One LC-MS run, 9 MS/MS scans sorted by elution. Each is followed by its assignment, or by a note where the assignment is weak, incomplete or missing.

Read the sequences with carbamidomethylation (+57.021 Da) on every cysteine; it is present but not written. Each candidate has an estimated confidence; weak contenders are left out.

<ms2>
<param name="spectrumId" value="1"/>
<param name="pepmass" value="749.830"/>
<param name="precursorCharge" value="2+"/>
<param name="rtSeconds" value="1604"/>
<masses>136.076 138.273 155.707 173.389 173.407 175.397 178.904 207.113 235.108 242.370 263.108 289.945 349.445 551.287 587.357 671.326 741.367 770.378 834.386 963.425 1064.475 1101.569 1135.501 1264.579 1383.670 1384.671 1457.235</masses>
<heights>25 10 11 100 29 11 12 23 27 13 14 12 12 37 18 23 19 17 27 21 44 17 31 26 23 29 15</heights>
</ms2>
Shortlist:
* YAEATEYYSM(+15.99)VR	near certain, 99%
Theoretical neutral mass: 1497.6446 Da
Peak labels: y8+ at 1064.475, y9+ at 1135.501, b2+ at 235.108, y6+ at 834.386, immonium Y at 136.076, a2+ at 207.113, y5+ at 671.326, y7+ at 963.425

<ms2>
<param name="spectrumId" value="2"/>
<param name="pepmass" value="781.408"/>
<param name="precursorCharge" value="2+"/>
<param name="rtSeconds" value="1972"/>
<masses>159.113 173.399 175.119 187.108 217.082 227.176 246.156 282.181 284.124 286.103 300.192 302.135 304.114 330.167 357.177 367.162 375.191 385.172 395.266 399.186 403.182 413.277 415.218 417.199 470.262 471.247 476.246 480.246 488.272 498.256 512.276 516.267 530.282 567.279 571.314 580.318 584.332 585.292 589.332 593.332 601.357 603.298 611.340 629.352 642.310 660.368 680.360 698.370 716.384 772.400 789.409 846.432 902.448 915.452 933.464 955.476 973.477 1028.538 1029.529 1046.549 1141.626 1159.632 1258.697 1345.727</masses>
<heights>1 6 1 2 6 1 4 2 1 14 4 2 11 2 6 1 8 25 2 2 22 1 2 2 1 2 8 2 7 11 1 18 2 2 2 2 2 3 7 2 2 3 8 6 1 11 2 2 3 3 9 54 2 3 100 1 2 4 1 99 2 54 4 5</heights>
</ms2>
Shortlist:
* TDSVILSGEALTEAR	near certain, 99%
Theoretical neutral mass: 1560.7995 Da
Peak labels: y9+ at 933.464, y10+ at 1046.549, y8+ at 846.432, y11+ at 1159.632, b4-H2O+ at 385.172, b4+ at 403.182, b5+ at 516.267, b3-H2O+ at 286.103, b3+ at 304.114, y6+ at 660.368, b5-H2O+ at 498.256, y7+ at 789.409, y4+ at 476.246, b6-H2O+ at 611.340, a5+ at 488.272, y5+ at 589.332, b6+ at 629.352, b2+ at 217.082, y13+ at 1345.727, y2+ at 246.156, y10-H2O+ at 1028.538, internal-SVI at 300.192, y12+ at 1258.697, y9-H2O+ at 915.452, b7+ at 716.384, prec-H2O++ at 772.400, b7-H2O+ at 698.370, internal-SV at 187.108, b9+ at 902.448, a6+ at 601.357, y11-H2O+ at 1141.626, internal-DSVI at 415.218, internal-SVI-H2O at 282.181, b10+ at 973.477, internal-DSV at 302.135, y5-H2O+ at 571.314, y11++ at 580.318, internal-DSV-H2O at 284.124, y10-NH3+ at 1029.529, internal-SVIL at 413.277, y1+ at 175.119, internal-SV-CO at 159.113, internal-IL at 227.176, b10-H2O+ at 955.476

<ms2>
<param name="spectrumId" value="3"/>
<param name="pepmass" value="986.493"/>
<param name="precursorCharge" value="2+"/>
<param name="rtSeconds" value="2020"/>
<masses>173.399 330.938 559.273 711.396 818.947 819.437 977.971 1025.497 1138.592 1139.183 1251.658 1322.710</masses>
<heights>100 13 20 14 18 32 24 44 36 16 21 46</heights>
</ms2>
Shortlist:
* GYDSAGVAIIHDGELEVAR	very likely, 90%
Theoretical neutral mass: 1970.9698 Da
Peak labels: y12+ at 1322.710, y9+ at 1025.497, y10+ at 1138.592, prec-NH3++ at 977.971, y11+ at 1251.658, y16++ at 818.947, y13++ at 711.396

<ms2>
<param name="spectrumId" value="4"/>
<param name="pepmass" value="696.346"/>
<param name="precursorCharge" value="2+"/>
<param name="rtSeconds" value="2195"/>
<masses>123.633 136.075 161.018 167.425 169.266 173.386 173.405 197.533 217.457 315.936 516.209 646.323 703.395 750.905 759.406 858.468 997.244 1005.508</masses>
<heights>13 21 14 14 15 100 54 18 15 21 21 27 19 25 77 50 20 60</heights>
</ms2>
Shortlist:
* DGTLM(+15.99)VLEDNLR	very likely, 90%
Theoretical neutral mass: 1390.6762 Da
Peak labels: y6+ at 759.406, y8+ at 1005.508, y7+ at 858.468, y5+ at 646.323, b5-H2O+ at 516.209

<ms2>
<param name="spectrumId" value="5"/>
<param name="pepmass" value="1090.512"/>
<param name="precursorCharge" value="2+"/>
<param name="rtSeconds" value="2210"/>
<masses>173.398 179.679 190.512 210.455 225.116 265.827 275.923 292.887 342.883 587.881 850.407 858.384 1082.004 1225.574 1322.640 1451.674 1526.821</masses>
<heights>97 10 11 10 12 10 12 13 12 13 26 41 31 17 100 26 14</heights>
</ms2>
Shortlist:
* DLQEDKEPLFDSVEQMTR	toss-up, 60%
* another sequence or form	toss-up, 40%
Peak labels: y11+ at 1322.640, b7+ at 858.384, prec-NH3++ at 1082.004, y12+ at 1451.674, y7+ at 850.407, y10+ at 1225.574

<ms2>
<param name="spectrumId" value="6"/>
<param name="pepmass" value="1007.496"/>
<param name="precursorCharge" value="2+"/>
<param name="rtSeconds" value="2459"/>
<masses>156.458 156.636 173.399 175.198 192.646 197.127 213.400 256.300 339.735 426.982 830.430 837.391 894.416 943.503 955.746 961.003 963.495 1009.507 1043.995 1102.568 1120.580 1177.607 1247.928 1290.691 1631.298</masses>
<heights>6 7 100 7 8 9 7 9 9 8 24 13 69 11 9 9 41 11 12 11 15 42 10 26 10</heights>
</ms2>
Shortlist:
* TMTGM(+15.99)SVLGLLPTGGYM(+15.99)PR	long shot, 35%
* TM(+15.99)TGMSVLGLLPTGGYM(+15.99)PR	long shot, 25%
* another sequence or form	toss-up, 40%
Peak labels, assuming the first: b9+ at 894.416, y11+ at 1177.607, y12+ at 1290.691, b11+ at 1120.580, b8+ at 837.391, b11-H2O+ at 1102.568, y9-CH4SO+ at 943.503

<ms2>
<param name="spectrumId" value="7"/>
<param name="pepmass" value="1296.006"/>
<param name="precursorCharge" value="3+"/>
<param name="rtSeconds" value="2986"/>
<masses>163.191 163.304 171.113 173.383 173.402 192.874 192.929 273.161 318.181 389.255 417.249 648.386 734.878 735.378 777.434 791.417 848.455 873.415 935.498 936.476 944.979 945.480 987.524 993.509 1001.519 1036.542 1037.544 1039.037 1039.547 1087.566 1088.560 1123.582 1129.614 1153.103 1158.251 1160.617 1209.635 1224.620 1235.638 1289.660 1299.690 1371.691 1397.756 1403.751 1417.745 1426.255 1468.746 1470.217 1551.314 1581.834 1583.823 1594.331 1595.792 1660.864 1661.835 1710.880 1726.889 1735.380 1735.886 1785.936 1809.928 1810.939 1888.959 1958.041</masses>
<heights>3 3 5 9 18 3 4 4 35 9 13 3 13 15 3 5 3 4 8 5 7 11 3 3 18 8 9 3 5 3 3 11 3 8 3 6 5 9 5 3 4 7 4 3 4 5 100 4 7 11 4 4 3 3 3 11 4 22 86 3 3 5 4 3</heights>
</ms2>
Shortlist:
* AVFVPNASYSGPVKPSLSQFVELPFTSTSAEFNVLR	near certain, 99%
Theoretical neutral mass: 3884.9989 Da
Peak labels: y13+ at 1468.746, y32++ M+1 at 1735.886, b3+ at 318.181, y32++ at 1735.380, y13++ M+1 at 735.378, y13++ at 734.878, b4+ at 417.249, y14+ at 1581.834, y10+ at 1123.582, y15+ at 1710.880, y11+ at 1224.620, y9+ M+1 at 1037.544, a4+ at 389.255, y8+ at 935.498, b22++ at 1153.103, y9+ at 1036.542, y12+ at 1371.691, b23++ at 1209.635, b20++ M+1 at 1039.547, b2+ at 171.113, y16+ M+1 at 1810.939, y14++ at 791.417, y29++ at 1594.331, b14+ at 1417.745, y32-NH3++ at 1726.889, b16-H2O+ at 1583.823, y5+ at 648.386, b13+ at 1289.660, y6+ at 777.434, y7+ at 848.455, y16+ at 1809.928, b20++ at 1039.037, b21++ at 1088.560

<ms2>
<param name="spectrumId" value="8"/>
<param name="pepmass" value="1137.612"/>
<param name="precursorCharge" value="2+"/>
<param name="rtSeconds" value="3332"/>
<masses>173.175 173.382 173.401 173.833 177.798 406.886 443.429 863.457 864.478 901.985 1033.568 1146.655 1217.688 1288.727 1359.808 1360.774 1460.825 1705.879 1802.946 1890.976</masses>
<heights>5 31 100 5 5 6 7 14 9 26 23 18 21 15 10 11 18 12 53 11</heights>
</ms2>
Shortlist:
* LAVTSPGGMTAAAIAVFEELGLR	very likely, 90%
Theoretical neutral mass: 2273.2090 Da
Peak labels: y18+ at 1802.946, y18++ at 901.985, y9+ at 1033.568, y11+ at 1217.688, y14+ at 1460.825, y10+ at 1146.655, y12+ at 1288.727, y7+ at 863.457, y17+ at 1705.879

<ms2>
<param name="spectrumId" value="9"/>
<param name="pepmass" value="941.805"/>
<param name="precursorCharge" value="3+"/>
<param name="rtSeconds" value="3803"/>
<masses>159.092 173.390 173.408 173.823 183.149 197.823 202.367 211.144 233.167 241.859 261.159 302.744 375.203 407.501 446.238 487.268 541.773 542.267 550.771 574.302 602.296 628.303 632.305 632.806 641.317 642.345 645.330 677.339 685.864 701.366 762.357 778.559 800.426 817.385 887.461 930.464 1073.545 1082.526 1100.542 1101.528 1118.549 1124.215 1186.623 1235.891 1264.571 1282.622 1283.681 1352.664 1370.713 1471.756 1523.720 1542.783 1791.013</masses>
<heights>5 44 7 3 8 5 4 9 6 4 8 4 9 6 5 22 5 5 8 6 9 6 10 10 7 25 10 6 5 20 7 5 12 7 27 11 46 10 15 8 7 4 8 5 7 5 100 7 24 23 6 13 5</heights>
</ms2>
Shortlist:
* FLNAQAGDLSTYATSPIWSVVDGPWK	near certain, 99%
Theoretical neutral mass: 2822.3915 Da
Peak labels: y11+ at 1283.681, y9+ at 1073.545, y8+ at 887.461, y11++ at 642.345, y12+ at 1370.713, y13+ at 1471.756, y4+ at 487.268, y6+ at 701.366, b11-H2O+ at 1100.542, y14+ at 1542.783, y7+ at 800.426, b9+ at 930.464, b6+ at 645.330, y5+ at 602.296, internal-PI at 211.144, b3+ at 375.203, y10+ at 1186.623, internal-PI-CO at 183.149, b2+ at 261.159, b11-NH3+ at 1101.528, b12-NH3+ at 1264.571, b11+ at 1118.549, b13+ at 1352.664, b8+ at 817.385, a2+ at 233.167, y12-NH3++ at 677.339, b15-NH3+ at 1523.720, b5+ at 574.302, b6-NH3+ at 628.303, y12++ at 685.864, b4+ at 446.238, immonium W at 159.092

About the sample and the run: In terms of species, the sample is from Ferrimicrobium acidiphilum DSM 19497. Experimental condition: run type: fraction series; strain: DSM 19497; material: cells; fraction: basic reverse phase fraction 06. The digest was prepared with trypsin. Fragmentation by HCD; spectra measured on Orbitrap Fusion.